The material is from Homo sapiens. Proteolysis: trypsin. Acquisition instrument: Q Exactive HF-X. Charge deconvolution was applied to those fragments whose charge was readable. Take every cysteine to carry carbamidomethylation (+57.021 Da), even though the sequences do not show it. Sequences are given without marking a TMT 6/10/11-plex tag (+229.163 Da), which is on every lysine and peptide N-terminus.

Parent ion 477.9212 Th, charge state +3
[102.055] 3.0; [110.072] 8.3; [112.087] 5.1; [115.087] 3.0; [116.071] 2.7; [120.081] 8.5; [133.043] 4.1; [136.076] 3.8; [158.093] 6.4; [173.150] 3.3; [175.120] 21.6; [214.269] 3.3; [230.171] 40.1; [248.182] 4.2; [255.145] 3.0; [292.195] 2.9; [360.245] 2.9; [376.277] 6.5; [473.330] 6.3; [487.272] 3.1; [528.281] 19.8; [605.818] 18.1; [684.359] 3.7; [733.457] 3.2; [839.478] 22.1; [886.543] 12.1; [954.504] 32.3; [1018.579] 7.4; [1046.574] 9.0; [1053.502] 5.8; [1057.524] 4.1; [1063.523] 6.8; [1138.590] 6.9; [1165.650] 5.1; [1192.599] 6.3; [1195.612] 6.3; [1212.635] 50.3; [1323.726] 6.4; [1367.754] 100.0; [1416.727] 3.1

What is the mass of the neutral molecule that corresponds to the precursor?
It comes to 1430.742 Da, via (m/z − 1.00728) × 3.

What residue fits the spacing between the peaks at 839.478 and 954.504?
Difference 115.026, in line with aspartate (D) (residue mass 115.027).

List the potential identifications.
1. M(+15.99)TDKCFR, 99%

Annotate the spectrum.
immonium R-NH3	112.09
immonium F	120.08
immonium C(cam)	133.04
y1-NH3+	158.09
y1+	175.12
intact tag	230.17
y6++	528.28
y4+	839.48
b4-CH4SO+	886.54
y5+	954.50
b5-CH4SO+	1046.57

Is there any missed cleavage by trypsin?
Total missed: 1 (after K4).